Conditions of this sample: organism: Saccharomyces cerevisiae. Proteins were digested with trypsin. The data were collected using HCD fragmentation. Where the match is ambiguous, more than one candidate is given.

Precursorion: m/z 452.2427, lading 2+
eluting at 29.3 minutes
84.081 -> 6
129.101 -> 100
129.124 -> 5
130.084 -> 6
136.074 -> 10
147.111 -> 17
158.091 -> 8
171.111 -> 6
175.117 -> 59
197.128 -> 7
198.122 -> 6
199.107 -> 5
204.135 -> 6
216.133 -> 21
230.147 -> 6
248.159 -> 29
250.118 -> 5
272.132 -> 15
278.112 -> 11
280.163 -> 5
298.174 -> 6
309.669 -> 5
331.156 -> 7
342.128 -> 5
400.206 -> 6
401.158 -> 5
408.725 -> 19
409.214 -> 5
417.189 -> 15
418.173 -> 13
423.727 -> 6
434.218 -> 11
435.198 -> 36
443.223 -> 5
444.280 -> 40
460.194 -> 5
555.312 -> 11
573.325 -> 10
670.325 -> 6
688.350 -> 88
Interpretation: SKDEPVTK 0.99
Modified residues: none; Precursor mass error: -0.1 ppm; Share of listed intensity explained: 63%; Bond coverage: 6 of 7; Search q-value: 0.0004
Annotated peaks:
84.081 -> 6 (Imm-K-NH3)
129.101 -> 100 (y1-H2O+)
129.124 -> 5 (none)
130.084 -> 6 (y1-NH3+)
136.074 -> 10 (none)
147.111 -> 17 (y1+)
158.091 -> 8 (none)
171.111 -> 6 (none)
175.117 -> 59 (none)
197.128 -> 7 (int(PV))
198.122 -> 6 (b2-H2O+)
199.107 -> 5 (b2-NH3+)
204.135 -> 6 (none)
216.133 -> 21 (b2+)
230.147 -> 6 (y2-H2O+)
248.159 -> 29 (y2+)
250.118 -> 5 (none)
272.132 -> 15 (none)
278.112 -> 11 (none)
280.163 -> 5 (int(PVT-H2O))
298.174 -> 6 (int(PVT))
309.669 -> 5 (none)
331.156 -> 7 (b3+)
342.128 -> 5 (int(DEP))
400.206 -> 6 (y7-NH3++)
401.158 -> 5 (none)
408.725 -> 19 (y7++)
409.214 -> 5 (none)
417.189 -> 15 (none)
418.173 -> 13 (none)
423.727 -> 6 (none)
434.218 -> 11 (none)
435.198 -> 36 (none)
443.223 -> 5 (none)
444.280 -> 40 (y4+)
460.194 -> 5 (none)
555.312 -> 11 (y5-H2O+)
573.325 -> 10 (y5+)
670.325 -> 6 (none)
688.350 -> 88 (y6+)